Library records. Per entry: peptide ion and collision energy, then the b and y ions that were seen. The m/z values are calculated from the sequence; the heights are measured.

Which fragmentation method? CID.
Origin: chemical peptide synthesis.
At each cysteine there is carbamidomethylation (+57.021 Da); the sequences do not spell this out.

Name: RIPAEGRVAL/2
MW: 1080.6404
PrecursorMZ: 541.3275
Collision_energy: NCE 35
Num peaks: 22
203.139 9 y2
258.169 4 y5++
270.192 14 b2
284.166 2 b5++
302.207 2 y3
312.677 7 b6++
367.245 4 b3
390.727 55 b7++
406.735 18 y8++
438.282 16 b4
440.262 22 b8++
458.309 5 y4
463.277 9 y9++
475.780 100 b9++
515.330 86 y5
567.325 72 b5
624.346 6 b6
644.373 7 y6
715.410 5 y7
812.462 81 y8
925.547 35 y9
950.553 8 b9

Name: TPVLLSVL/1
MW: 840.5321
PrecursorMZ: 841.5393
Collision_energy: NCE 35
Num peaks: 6
298.176 7 b3
411.260 22 b4
524.344 81 b5
544.370 22 y5
611.376 48 b6
710.445 100 b7

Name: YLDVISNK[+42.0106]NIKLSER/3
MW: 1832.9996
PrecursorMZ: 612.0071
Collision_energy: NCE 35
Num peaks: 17
277.155 10 b2
391.194 3 y3
392.182 13 b3
491.250 12 b4
504.278 4 y4
515.306 4 y8++
572.328 10 y9++
604.334 7 b5
615.844 1 y10++
632.373 3 y5
672.386 50 y11++
691.366 1 b6
722.414 21 b12++
745.457 1 y6
779.433 100 y13++
835.975 6 y14++
859.500 2 y7

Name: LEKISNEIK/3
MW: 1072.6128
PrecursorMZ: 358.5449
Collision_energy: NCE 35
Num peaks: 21
147.113 6 y1
186.118 1 b3++
243.134 23 b2
260.197 39 y2
286.176 6 b5++
295.661 13 y5++
343.198 23 b6++
352.203 59 y6++
371.229 7 b3
389.239 6 y3
407.719 32 b7++
416.250 87 y7++
464.261 4 b8++
480.772 100 y8++
484.313 1 b4
503.282 10 y4
571.345 1 b5
590.314 7 y5
685.388 3 b6
703.398 9 y6
814.430 1 b7